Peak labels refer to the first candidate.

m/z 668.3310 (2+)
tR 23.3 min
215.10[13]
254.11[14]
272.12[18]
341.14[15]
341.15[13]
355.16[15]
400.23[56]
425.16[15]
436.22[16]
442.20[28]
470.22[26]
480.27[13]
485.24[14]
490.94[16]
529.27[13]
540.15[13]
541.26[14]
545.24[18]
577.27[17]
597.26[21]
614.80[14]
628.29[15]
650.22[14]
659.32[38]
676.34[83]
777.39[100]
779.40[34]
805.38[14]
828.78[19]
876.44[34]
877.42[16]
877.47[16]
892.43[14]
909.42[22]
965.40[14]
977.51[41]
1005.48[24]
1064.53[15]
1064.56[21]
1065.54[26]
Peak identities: b3-H2O+ = 254.11, b3+ = 272.12, b4-H2O+ = 341.15, internal EPGA = 355.16, y4+ = 400.23, b5-H2O+ = 442.20, y5+ = 529.27, b6-H2O+ = 541.26, precursor-H2O++ = 659.32, y6+ = 676.34, y7+ = 777.39, y8+ = 876.44, y9+ = 977.51, y10+ = 1064.53
Candidate sequences: {"AEASTVTFEPGAR": "99%"}
Mods: none
Calculated mass: 1334.6466 Da
Precursor error: +0.6 ppm
Explained intensity: 51%
Bonds covered: 7 of 12
Protein match: Cupin type-2 domain-containing protein (BruAb2_0756, Q577M6)
Organism: Brucella abortus

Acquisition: The material is from Brucella abortus. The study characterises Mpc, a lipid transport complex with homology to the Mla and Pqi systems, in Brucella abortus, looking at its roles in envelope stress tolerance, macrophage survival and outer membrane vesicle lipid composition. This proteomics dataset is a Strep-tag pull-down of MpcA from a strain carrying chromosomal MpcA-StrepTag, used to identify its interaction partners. Sample details: material: cell lysate; extract: Strep-tag affinity pull-down of MpcA (MagStrep XT beads). The protein sample was treated with trypsin for digestion. Note that the instrument was timsTOF Pro.